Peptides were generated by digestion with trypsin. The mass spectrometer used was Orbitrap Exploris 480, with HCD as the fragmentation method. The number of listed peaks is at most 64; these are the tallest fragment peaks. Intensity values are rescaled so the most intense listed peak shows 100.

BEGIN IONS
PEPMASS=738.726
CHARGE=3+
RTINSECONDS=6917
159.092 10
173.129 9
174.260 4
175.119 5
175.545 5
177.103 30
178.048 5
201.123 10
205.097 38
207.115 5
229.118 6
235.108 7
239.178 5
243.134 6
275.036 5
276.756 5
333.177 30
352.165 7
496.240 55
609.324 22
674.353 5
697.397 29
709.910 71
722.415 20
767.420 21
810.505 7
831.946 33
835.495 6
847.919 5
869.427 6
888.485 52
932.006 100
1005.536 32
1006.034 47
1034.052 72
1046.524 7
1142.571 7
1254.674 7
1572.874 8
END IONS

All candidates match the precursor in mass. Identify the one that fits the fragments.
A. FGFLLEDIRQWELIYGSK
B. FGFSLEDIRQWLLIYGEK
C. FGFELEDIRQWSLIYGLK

Answer: B, FGFSLEDIRQWLLIYGEK. Matched b and y ions per candidate: 5 for A, 14 for B and 5 for C.

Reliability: 99%
Ion assignments:
333.18: y3
496.24: y4
609.32: y5
722.42: y6
835.50: y7
709.91: y11(2+)
767.42: y12(2+)
831.95: y13(2+)
888.49: y14(2+)
932.01: y15(2+)
1005.54: y16(2+)
1034.05: y17(2+)
205.10: b2
352.17: b3
177.10: a2
173.13: internal SL-CO
201.12: internal SL
207.12: internal FS-CO
229.12: internal DI
235.11: internal FS
243.13: internal LE
159.09: Imm-W
1006.03: y16(2+) isotope